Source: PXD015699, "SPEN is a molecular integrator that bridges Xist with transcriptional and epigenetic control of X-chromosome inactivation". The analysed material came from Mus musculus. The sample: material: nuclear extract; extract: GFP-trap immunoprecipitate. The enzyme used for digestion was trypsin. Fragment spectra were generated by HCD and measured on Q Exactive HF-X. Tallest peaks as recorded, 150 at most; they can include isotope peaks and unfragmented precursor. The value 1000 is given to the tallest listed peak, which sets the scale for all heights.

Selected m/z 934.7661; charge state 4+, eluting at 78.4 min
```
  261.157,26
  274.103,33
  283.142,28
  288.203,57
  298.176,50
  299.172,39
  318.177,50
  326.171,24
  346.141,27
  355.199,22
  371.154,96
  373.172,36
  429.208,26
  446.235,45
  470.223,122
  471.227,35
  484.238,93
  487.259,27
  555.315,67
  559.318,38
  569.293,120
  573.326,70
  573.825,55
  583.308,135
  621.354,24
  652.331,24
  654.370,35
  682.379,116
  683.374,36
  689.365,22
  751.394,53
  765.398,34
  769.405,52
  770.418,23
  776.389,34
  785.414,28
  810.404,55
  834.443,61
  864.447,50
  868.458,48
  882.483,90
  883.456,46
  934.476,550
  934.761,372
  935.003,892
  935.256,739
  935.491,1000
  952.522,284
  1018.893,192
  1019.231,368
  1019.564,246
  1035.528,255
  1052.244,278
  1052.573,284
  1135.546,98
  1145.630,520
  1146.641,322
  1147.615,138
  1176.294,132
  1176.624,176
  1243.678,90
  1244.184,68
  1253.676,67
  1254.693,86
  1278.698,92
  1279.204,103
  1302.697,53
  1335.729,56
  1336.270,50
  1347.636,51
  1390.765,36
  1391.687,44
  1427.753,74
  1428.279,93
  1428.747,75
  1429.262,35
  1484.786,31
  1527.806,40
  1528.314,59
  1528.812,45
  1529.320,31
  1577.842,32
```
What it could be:
  LPSGEVVSIGQLASLAQRPVTSAGGSKPLTFQIQGNK, 90%
Calculated mass: 3735.0319 Da
Mass error: +0.9 ppm
Explained intensity: 42%
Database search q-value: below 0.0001
Organism: Mus musculus
Precursor neutral mass: 3735.035 Da
Order not fixed by the main ion series: L1-S3, G10-L12, A13-P19, V20-K27, P28-T30, F31-Q32, N36-K37
Labelled peaks: {"261.157": "y2", "318.177": "y3", "446.235": "y4", "559.318": "y5", "834.443": "y7", "1145.630": "y10", "573.326": "y10²⁺", "1278.698": "y25²⁺", "1427.753": "y28²⁺", "1018.893": "y30³⁺", "298.176": "b3", "355.199": "b4", "484.238": "b5", "583.308": "b6", "682.379": "b7", "769.405": "b8", "882.483": "b9", "952.522": "b19²⁺", "429.208": "y4-NH3", "1527.806": "y15-H2O", "1390.765": "y27-NH3²⁺", "751.394": "b8-H2O", "1335.729": "b28-H2O²⁺", "555.315": "a6", "934.761": "parent⁴⁺", "274.103": "int SGE", "299.172": "int IGQ", "371.154": "int PSGE", "373.172": "int SGEV", "470.223": "int PSGEV", "569.293": "int PSGEVV", "471.227": "int PSGEV M+1", "573.825": "y10²⁺ M+1", "1019.231": "y30³⁺ M+1", "1019.564": "y30³⁺ M+2", "1146.641": "y10 M+1", "1279.204": "y25²⁺ M+1", "1528.812": "y15-H2O M+1"}